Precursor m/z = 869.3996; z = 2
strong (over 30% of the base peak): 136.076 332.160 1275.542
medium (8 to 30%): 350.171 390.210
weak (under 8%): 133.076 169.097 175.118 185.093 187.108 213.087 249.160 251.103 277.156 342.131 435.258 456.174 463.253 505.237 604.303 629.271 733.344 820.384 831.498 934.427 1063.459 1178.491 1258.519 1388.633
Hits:
#1 VSYIPDENSEVDSQR [0.99]
Mods: none; Theoretical neutral mass: 1736.7853 Da; Precursor mass error: -0.4 ppm; Intensity explained: 99%; Bond coverage: 12 of 14; Protein's organism: Danio rerio; Order taken from the database: V1-S2, S13-Q14
Annotation: 175.12 y1, 390.21 y3, 505.24 y4, 604.30 y5, 733.34 y6, 820.38 y7, 934.43 y8, 1063.46 y9, 1178.49 y10, 1275.54 y11, 1388.63 y12, 187.11 b2, 350.17 b3, 463.25 b4, 1258.52 y11-NH3, 629.27 y11-H2O^2, 169.10 b2-H2O, 332.16 b3-H2O, 435.26 a4, 185.09 internal PD-CO, 213.09 internal PD, 249.16 internal YI-CO, 251.10 internal SY, 277.16 internal YI, 342.13 internal PDE, 456.17 internal PDEN, 136.08 imm. Y

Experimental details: In terms of species, the sample is from Danio rerio. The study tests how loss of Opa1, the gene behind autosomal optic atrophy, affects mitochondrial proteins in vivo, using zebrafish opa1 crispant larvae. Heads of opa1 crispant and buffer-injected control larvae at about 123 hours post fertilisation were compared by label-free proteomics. The sample: material: larval heads. Digest: trypsin. MS used: Q Exactive. Fragment m/z values are singly charged equivalents where a charge could be assigned, and as recorded otherwise.